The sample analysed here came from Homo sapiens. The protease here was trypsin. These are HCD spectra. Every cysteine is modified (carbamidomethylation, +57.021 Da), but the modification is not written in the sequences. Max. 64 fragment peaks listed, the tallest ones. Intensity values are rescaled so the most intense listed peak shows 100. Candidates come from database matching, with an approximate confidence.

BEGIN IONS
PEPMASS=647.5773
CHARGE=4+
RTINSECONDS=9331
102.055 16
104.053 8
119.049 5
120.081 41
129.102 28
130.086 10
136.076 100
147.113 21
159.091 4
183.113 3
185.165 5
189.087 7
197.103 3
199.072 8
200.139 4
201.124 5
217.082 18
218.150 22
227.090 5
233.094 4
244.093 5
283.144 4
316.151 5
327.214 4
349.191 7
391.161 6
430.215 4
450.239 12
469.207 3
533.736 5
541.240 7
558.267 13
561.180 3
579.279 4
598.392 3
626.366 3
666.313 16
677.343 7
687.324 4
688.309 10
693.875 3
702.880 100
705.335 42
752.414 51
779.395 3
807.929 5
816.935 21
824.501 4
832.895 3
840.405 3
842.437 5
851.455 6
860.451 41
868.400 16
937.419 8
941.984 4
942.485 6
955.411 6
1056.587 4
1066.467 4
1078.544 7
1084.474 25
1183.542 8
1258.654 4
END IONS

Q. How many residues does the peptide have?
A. 22 residues long.

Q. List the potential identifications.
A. KWDQFYSEVLGRPTTLSETMAK (0.99)

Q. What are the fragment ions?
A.
702.880	y13++
136.076	imm. Y
752.414	y14++
705.335	b5
860.451	y16++
120.081	imm. F
129.102	y1-H2O
1084.474	b8
218.150	y2
147.113	y1
816.935	y15++
217.082	int SE
102.055	imm. E
868.400	b6
666.313	y6
558.267	b4
450.239	y4
130.086	y1-NH3
688.309	b5-NH3
1183.542	b9
937.419	b7-H2O
104.053	imm. M
199.072	int SE-H2O
349.191	y3
189.087	int SE-CO
677.343	y18+++
1078.544	y10
541.240	b4-NH3
391.161	int DQF
942.485	y17++ isotope
533.736	b8-H2O++
201.124	y2-NH3
316.151	int SEV
244.093	int DQ
807.929	y15-H2O++
200.139	y2-H2O
941.984	y17++
1066.467	b8-H2O
233.094	int TM
159.091	imm. W
687.324	b5-H2O
327.214	int LGR
579.279	y5
840.405	a6
693.875	y13-H2O++
779.395	y7